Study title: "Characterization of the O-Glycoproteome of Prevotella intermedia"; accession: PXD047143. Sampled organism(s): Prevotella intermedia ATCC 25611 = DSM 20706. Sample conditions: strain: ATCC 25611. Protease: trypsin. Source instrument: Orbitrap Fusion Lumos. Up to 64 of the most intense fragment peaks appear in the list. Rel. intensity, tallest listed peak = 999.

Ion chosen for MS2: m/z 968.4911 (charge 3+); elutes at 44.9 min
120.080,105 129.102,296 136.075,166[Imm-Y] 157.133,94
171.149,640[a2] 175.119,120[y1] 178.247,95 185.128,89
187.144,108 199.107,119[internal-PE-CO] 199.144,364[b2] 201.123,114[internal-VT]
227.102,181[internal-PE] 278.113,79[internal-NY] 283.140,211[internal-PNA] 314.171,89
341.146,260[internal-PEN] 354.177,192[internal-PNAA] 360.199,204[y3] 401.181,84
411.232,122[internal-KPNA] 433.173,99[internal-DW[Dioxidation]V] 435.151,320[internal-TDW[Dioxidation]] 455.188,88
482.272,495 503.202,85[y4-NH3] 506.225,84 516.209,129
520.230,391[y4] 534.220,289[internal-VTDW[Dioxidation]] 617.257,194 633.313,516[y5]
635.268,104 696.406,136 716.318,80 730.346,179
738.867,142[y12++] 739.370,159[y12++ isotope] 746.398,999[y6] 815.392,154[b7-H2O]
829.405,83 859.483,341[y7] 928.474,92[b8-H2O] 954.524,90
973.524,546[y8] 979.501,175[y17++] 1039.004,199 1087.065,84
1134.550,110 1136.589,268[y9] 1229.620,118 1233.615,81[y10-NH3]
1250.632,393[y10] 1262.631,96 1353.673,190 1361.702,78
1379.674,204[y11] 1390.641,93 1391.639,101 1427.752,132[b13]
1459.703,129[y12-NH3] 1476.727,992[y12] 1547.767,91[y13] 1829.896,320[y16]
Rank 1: VVTDW[Dioxidation]VTIKPNAAPENYNILIC[Carbamidomethyl]GQR, 70%; alternatively anything else, 30%
Precursor neutral mass: 2902.451 Da